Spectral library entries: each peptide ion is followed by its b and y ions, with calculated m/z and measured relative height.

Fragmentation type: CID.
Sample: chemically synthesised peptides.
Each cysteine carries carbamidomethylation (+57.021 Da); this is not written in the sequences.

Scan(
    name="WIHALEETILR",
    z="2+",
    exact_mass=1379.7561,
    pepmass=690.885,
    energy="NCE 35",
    peak_list=[
    (300.171,10,"b2"),
    (401.287,10,"y3"),
    (437.230,120,"b3"),
    (472.774,10,"y8(2+)"),
    (502.335,50,"y4"),
    (508.267,60,"b4"),
    (541.304,999,"y9(2+)"),
    (597.846,50,"y10(2+)"),
    (621.351,60,"b5"),
    (631.377,60,"y5"),
    (750.393,30,"b6"),
    (760.420,150,"y6"),
    (873.504,230,"y7"),
    (879.436,30,"b7"),
    (944.541,270,"y8"),
    (980.484,10,"b8"),
    (1081.600,150,"y9"),
    (1206.652,20,"b10")
]
)

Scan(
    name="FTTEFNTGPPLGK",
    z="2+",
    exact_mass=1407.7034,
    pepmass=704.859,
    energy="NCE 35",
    peak_list=[
    (204.134,130,"y2"),
    (249.123,100,"b2"),
    (317.218,30,"y3"),
    (350.171,20,"b3"),
    (414.271,90,"y4"),
    (465.756,50,"y9(2+)"),
    (479.214,140,"b4"),
    (511.324,999,"y5"),
    (568.345,649,"y6"),
    (580.801,669,"y11(2+)"),
    (626.282,100,"b5"),
    (669.393,470,"y7"),
    (740.325,130,"b6"),
    (783.436,589,"y8"),
    (841.373,160,"b7"),
    (898.394,280,"b8"),
    (930.504,889,"y9"),
    (995.447,20,"b9"),
    (1059.547,260,"y10"),
    (1092.500,40,"b10"),
    (1160.595,440,"y11"),
    (1205.584,599,"b11"),
    (1261.642,40,"y12"),
    (1262.605,70,"b12")
]
)

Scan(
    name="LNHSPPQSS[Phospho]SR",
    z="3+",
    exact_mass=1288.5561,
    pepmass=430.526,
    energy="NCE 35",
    peak_list=[
    (175.119,60,"y1"),
    (183.100,20,"b3(2+)"),
    (215.078,10,"y3(2+)"),
    (226.616,40,"b4(2+)"),
    (228.134,20,"b2"),
    (258.594,130,"y4(2+)"),
    (262.151,310,"y2"),
    (275.143,270,"b5(2+)"),
    (322.624,100,"y5(2+)"),
    (323.669,460,"b6(2+)"),
    (365.193,150,"b3"),
    (371.150,290,"y6(2+)"),
    (387.698,999,"b7(2+)"),
    (419.676,400,"y7(2+)"),
    (452.225,120,"b4"),
    (463.192,130,"y8(2+)"),
    (514.714,60,"b9(2+)"),
    (516.181,909,"y4"),
    (531.722,300,"y9(2+)"),
    (549.278,170,"b5"),
    (558.229,50,"b10(2+)"),
    (588.743,60,"y10(2+)"),
    (644.240,100,"y5"),
    (646.331,30,"b6"),
    (741.293,100,"y6"),
    (774.389,40,"b7")
]
)

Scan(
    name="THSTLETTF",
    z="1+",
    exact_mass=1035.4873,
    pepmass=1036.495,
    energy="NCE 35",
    peak_list=[
    (368.182,10,"y3"),
    (427.194,60,"b4"),
    (497.224,20,"y4"),
    (540.278,270,"b5"),
    (610.308,50,"y5"),
    (669.320,919,"b6"),
    (711.356,20,"y6"),
    (770.368,529,"b7"),
    (798.388,40,"y7"),
    (871.416,999,"b8"),
    (935.447,30,"y8")
]
)